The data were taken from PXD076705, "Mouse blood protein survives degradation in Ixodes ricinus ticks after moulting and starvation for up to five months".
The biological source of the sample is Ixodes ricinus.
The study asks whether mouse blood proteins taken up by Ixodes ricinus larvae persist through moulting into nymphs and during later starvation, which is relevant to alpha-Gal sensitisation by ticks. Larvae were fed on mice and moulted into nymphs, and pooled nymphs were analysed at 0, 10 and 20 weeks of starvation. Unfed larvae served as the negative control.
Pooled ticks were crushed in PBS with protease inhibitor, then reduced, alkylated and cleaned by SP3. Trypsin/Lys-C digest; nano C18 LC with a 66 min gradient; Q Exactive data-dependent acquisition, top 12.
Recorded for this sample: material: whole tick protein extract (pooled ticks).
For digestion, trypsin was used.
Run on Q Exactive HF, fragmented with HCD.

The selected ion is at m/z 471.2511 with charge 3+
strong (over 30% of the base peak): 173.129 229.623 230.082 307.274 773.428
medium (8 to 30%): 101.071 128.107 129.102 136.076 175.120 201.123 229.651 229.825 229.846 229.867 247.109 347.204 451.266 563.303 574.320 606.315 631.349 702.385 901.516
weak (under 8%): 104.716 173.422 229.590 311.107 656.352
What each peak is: 136.076 [Y immonium]; 173.129 [a(2)]; 175.120 [y(1)]; 201.123 [b(2)]; 311.107 [int. YM[Oxidation]]; 347.204 [y(3)]; 451.266 [y(9) 2+]; 574.320 [y(5)]; 606.315 [y(11) 2+]; 631.349 [y(6)]; 702.385 [y(7)]; 773.428 [y(8)]; 901.516 [y(9)]
Best match: TVYM[Oxidation]KAAGNLATR, confident
Molecular formula: C60H102N18O19S; Theoretical neutral mass: 1410.7289 Da; Matched intensity: 57%; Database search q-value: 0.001; Precursor neutral mass: 1410.731 Da; Stretches of unproven order: T1-V2, Y3-M4, N9-L10, A11-T12